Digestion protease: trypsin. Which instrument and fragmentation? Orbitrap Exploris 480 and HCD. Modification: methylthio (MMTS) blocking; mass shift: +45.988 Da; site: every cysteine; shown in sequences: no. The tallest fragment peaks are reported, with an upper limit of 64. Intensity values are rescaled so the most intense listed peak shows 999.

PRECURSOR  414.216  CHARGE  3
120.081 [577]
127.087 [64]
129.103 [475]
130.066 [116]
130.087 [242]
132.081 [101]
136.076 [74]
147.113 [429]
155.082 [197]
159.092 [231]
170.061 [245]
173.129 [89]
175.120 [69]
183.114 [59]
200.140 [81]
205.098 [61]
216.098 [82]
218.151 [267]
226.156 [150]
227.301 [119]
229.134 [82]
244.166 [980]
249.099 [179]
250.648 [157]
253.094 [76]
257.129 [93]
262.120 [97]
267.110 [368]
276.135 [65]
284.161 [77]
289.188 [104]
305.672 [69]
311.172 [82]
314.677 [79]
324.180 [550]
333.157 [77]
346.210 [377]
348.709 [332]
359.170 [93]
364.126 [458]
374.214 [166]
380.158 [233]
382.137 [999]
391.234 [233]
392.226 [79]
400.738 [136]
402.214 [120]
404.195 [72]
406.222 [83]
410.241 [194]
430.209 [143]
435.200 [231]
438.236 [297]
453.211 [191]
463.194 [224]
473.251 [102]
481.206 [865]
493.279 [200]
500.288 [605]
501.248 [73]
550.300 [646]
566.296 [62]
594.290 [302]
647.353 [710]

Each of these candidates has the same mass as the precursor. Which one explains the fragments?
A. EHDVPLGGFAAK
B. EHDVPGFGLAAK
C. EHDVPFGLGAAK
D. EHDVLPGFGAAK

Answer: D (EHDVLPGFGAAK).

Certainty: 0.99
Identified fragments: 382.137 is b(3), 481.206 is b(4), 647.353 is y(7), 550.300 is y(6), 120.081 is F immonium, 324.180 is y(7)^2, 129.103 is y(1)-H2O, 364.126 is b(3)-H2O, 147.113 is y(1), 346.210 is y(4), 267.110 is b(2), 594.290 is b(5), 218.151 is y(2), 130.087 is y(1)-NH3, 463.194 is b(4)-H2O, 493.279 is y(5), 155.082 is int. PG, 453.211 is a(4), 249.099 is b(2)-H2O, 430.209 is int. PGFGA, 289.188 is y(3), 262.120 is int. GFG, 359.170 is int. PGFG, 200.140 is y(2)-H2O, 333.157 is int. GFGA, 253.094 is int. HD, 501.248 is int. PGFGAA, 276.135 is int. FGA, 127.087 is int. PG-CO, 566.296 is a(5), 205.098 is int. GF